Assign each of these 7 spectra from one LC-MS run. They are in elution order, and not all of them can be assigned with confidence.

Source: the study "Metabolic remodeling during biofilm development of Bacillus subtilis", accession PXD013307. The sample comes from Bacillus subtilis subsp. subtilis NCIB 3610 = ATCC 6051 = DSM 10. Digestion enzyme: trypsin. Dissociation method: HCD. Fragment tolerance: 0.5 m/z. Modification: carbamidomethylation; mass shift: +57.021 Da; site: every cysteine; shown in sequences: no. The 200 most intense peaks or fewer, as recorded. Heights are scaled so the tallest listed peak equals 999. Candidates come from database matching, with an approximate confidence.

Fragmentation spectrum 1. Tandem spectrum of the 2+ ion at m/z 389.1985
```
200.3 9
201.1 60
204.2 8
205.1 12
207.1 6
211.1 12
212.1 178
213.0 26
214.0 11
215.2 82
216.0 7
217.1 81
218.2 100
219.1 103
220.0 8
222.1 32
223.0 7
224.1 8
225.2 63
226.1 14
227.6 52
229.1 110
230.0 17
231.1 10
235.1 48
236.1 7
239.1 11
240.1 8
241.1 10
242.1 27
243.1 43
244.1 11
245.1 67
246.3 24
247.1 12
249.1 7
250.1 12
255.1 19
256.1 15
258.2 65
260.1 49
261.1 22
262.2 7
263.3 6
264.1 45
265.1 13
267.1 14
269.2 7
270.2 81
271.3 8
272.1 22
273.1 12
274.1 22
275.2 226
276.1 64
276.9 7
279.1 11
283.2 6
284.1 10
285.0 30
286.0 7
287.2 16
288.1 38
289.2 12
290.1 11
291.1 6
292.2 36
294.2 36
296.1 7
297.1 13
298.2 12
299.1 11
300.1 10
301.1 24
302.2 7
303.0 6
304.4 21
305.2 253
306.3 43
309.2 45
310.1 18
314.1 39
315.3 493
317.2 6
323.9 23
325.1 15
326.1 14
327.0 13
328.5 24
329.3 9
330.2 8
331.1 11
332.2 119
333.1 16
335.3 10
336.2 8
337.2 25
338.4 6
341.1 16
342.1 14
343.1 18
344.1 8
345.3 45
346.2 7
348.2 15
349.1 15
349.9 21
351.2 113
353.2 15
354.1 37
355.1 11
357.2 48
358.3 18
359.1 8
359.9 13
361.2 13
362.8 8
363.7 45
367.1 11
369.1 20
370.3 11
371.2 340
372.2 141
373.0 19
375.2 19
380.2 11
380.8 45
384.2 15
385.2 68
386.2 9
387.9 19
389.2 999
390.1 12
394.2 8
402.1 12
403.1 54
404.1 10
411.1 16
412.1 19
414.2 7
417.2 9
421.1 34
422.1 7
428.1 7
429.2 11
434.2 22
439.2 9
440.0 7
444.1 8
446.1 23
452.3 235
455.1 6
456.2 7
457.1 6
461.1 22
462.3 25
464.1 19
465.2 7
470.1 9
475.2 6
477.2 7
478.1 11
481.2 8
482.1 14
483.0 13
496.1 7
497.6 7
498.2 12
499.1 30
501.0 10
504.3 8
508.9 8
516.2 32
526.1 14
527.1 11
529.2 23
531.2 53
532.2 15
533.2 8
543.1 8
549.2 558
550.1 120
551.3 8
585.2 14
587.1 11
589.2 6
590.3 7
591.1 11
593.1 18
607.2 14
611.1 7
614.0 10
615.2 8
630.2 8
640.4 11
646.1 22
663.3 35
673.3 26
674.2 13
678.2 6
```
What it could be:
  NNPFSAK | 80%
  anything else | 20%
Peaks accounted for: y2+ 218.2 | y3+ 305.2 | y4+ 452.3 | y5+ 549.2 | y5++ 275.2 | b2+ 229.1 | b2-NH3+ 212.1 | b3-NH3+ 309.2 | y5+ iso1 550.1

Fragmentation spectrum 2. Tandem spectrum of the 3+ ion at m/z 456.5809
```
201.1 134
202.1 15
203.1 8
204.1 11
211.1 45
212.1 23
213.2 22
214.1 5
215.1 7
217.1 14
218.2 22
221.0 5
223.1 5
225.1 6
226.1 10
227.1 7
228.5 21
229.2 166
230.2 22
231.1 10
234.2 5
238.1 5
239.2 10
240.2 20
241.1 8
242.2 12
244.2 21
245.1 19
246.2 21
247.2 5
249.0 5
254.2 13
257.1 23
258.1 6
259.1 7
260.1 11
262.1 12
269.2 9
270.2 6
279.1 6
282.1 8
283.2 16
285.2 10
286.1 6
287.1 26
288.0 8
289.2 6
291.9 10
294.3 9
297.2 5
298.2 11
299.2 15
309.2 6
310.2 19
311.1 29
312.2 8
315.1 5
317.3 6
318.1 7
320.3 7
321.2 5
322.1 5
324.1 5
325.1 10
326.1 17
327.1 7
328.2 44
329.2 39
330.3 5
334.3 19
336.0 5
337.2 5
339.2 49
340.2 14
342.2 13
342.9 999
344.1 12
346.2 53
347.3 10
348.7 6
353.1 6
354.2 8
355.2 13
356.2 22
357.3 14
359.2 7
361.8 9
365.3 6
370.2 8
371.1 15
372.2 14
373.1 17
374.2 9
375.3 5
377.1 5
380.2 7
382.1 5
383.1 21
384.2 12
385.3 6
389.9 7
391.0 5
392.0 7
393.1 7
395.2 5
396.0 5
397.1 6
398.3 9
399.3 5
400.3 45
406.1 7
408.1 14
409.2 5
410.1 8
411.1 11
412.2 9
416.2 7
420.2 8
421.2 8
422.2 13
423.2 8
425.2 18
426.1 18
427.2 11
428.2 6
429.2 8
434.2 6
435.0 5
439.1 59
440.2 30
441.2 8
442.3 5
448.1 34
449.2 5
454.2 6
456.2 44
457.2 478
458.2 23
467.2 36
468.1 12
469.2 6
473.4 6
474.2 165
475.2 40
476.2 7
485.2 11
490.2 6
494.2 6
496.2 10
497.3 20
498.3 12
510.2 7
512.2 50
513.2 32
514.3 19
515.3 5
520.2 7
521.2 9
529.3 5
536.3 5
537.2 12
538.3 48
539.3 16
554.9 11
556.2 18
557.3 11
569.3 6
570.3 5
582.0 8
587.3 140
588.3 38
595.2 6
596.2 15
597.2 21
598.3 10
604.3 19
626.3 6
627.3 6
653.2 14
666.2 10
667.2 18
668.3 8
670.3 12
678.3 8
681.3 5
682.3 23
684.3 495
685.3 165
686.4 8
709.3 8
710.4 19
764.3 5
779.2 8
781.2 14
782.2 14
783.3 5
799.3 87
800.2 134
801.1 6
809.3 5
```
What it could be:
  FPRWPFDKFK | 25%
  anything else | 75%
Peaks accounted for: y5+++ 229.2 | b3++ 201.1 | b4+ 587.3 | b7++ 474.2 | y5++ or b5++ 342.9 | y5+ or b5+ 684.3 | b4+ iso1 588.3

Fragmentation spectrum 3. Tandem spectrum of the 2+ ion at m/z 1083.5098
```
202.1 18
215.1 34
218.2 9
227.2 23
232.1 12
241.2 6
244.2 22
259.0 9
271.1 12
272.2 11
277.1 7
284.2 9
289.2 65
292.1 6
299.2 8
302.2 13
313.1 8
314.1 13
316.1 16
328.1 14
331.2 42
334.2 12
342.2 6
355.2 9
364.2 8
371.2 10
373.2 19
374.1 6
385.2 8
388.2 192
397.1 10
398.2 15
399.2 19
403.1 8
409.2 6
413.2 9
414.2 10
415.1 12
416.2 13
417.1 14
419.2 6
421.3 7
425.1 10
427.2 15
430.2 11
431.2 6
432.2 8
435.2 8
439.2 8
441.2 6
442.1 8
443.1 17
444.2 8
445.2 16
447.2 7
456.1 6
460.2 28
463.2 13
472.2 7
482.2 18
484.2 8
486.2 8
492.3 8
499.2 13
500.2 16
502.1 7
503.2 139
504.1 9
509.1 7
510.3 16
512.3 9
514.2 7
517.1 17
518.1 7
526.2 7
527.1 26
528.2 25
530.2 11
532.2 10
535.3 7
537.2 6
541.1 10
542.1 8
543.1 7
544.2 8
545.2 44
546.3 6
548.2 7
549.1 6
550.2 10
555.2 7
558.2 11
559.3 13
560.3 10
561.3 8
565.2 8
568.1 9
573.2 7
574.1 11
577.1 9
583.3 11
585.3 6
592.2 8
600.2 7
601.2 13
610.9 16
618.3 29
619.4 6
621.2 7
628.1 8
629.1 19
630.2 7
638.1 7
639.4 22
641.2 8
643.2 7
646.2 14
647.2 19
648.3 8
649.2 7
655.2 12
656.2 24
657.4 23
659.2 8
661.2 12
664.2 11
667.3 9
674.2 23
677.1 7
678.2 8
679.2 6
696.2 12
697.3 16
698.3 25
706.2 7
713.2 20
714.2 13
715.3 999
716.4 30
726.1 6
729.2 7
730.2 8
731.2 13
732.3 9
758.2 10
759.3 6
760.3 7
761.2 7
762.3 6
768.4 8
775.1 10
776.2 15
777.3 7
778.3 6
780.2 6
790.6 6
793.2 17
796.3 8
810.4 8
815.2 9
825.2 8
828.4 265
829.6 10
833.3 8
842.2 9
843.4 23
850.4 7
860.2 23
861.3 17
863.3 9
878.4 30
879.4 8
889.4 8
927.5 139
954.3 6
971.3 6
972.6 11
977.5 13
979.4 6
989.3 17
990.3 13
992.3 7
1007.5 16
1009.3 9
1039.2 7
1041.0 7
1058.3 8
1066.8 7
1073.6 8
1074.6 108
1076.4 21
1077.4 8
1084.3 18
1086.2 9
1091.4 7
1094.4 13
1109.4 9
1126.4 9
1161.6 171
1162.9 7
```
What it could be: not identified

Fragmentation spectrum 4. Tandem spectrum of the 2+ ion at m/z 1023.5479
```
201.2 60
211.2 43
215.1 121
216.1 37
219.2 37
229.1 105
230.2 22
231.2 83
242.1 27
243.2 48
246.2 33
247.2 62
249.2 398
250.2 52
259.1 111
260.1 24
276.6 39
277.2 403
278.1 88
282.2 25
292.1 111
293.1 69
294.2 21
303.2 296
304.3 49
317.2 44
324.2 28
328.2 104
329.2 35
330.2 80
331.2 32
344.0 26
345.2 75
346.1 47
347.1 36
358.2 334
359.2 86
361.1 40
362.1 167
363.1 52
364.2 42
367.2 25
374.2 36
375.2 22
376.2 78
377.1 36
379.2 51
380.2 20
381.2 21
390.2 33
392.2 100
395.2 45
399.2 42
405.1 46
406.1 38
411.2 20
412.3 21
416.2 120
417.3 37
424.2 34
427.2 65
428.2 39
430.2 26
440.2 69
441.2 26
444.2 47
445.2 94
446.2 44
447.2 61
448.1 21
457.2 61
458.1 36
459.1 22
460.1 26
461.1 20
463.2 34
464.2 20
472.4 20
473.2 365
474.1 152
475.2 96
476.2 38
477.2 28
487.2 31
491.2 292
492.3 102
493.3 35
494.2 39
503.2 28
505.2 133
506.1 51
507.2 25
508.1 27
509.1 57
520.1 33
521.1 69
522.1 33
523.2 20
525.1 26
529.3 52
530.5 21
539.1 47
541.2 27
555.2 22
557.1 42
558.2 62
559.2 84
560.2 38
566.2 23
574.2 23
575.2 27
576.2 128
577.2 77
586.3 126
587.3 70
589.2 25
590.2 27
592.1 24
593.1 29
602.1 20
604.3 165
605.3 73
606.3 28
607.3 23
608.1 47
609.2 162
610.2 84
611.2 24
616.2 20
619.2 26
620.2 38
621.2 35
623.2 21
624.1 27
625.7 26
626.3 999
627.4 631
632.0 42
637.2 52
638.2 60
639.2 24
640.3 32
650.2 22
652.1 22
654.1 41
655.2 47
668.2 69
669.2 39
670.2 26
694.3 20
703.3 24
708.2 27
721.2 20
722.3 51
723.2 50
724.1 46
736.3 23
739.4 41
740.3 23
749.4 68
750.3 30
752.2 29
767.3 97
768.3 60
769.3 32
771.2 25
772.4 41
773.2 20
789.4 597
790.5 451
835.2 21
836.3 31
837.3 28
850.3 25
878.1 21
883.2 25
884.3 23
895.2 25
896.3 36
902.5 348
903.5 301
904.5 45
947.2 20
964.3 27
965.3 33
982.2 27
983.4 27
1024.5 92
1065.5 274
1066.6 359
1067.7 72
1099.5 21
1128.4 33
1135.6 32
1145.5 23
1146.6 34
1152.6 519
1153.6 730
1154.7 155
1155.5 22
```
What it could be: none found

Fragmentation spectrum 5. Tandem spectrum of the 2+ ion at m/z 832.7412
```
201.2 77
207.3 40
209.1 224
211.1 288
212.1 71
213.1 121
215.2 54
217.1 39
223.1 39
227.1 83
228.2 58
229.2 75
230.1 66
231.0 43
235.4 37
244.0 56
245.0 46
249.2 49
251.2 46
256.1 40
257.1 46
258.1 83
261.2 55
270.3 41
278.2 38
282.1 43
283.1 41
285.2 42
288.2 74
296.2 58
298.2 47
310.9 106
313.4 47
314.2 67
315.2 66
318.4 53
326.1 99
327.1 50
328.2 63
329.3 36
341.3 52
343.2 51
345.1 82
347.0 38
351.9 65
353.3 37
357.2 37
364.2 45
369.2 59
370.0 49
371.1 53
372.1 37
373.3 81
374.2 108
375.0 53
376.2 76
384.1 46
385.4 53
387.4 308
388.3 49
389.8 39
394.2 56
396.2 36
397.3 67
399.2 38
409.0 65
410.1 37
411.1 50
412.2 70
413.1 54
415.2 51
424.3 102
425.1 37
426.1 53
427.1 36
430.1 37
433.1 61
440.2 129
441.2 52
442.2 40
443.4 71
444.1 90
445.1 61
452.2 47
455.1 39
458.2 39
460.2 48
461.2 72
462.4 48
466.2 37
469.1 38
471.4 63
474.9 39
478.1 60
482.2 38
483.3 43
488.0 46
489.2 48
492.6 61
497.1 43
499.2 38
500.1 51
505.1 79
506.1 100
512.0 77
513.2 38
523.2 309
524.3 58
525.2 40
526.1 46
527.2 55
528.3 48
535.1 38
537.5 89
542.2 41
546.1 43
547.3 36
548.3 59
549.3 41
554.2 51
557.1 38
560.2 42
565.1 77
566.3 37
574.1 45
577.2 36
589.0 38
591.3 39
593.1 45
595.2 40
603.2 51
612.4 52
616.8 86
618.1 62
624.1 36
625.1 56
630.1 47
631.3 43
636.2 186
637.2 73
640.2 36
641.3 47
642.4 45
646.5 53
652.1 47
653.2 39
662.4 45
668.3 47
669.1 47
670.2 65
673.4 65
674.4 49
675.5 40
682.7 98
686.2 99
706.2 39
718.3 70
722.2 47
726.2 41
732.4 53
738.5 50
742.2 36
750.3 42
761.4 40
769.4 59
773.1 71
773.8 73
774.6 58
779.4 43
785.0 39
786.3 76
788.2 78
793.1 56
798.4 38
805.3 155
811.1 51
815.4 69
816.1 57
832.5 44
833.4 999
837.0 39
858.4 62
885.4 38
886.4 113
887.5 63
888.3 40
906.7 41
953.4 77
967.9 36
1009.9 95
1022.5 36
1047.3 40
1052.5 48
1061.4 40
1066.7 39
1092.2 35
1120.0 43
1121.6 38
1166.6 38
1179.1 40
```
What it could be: unidentified

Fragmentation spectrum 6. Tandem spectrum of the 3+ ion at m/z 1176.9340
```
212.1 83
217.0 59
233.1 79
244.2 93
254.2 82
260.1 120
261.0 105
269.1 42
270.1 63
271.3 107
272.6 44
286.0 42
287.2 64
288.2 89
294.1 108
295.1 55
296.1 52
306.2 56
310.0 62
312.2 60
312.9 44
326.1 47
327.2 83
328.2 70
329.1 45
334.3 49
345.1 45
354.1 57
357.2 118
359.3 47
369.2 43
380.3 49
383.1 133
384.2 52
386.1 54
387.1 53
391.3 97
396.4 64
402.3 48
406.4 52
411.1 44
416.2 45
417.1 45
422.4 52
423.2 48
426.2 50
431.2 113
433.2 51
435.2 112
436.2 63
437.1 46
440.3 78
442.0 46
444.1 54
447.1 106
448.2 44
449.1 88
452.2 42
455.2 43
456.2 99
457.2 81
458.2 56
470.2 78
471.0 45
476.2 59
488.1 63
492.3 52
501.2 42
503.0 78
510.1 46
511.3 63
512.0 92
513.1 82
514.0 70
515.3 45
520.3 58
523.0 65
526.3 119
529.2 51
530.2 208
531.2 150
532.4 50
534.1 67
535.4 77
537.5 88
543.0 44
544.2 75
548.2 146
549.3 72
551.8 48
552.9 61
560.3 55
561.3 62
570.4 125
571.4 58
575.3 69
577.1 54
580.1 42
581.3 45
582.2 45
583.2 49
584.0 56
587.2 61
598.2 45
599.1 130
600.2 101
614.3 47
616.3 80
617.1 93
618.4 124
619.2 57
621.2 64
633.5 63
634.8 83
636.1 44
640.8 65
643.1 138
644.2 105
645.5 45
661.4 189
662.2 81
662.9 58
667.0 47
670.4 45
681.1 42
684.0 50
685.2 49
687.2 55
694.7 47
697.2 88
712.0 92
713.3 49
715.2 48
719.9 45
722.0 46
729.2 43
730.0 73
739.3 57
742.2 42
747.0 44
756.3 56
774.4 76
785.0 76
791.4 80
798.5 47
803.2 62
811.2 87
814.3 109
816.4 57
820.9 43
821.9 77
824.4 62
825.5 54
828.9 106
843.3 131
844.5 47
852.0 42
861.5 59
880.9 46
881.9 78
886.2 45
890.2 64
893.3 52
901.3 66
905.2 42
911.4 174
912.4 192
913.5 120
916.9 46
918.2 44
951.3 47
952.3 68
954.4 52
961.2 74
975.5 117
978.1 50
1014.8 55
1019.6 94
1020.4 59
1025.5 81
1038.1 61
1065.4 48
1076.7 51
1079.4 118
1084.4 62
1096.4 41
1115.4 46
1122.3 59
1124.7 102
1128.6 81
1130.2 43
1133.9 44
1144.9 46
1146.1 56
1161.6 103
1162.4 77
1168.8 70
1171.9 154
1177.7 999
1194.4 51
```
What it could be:
  LFWTLLSPNGGGEPTGALAEEINSVFGSFDKFK | 90%
Mods: none | Formula: C164H242N38O49 | Mass error: +5.3 ppm
Peaks accounted for: y2+ 294.1 | y3+ 422.4 | y8+ 975.5 | y10+ 1161.6 | b3+ 447.1 | b4+ 548.2 | b5+ 661.4 | b6+ 774.4 | b7+ 861.5 | b16++ 814.3 | a2+ 233.1 | b3+ iso1 448.2 | b4+ iso1 549.3 | y10+ iso1 1162.4

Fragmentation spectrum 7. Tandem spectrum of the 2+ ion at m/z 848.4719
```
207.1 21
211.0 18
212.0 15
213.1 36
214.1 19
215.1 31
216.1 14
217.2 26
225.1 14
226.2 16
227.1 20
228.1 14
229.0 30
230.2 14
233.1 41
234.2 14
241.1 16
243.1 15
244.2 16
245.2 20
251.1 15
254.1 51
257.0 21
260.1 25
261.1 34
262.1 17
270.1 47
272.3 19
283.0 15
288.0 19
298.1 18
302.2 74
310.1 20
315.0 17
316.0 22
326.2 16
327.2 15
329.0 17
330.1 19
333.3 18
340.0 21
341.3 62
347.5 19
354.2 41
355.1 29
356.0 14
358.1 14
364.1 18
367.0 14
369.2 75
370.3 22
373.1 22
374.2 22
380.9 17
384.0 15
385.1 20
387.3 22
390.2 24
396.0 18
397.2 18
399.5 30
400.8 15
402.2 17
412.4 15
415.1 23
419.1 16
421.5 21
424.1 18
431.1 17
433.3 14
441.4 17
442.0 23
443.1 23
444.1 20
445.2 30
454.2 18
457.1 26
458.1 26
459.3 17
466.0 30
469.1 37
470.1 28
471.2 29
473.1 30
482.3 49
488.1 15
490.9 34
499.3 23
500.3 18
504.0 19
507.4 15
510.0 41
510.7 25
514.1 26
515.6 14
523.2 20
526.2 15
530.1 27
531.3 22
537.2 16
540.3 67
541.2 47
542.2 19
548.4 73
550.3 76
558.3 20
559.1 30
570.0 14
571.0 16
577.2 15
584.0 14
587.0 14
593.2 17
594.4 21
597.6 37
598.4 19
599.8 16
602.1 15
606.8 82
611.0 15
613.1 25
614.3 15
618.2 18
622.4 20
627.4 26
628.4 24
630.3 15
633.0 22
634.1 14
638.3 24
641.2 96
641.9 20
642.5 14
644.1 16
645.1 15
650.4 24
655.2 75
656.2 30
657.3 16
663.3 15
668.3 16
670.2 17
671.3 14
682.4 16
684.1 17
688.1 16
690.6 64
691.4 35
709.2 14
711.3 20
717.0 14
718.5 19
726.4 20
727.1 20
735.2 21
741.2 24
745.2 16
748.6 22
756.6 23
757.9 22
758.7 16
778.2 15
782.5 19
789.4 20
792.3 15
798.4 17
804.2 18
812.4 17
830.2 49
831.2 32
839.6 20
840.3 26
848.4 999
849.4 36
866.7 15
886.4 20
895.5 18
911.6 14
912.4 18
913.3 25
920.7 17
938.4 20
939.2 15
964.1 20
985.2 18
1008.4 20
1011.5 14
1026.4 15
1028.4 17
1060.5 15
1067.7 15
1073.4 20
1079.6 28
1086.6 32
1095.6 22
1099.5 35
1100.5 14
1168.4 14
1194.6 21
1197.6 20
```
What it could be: no reliable match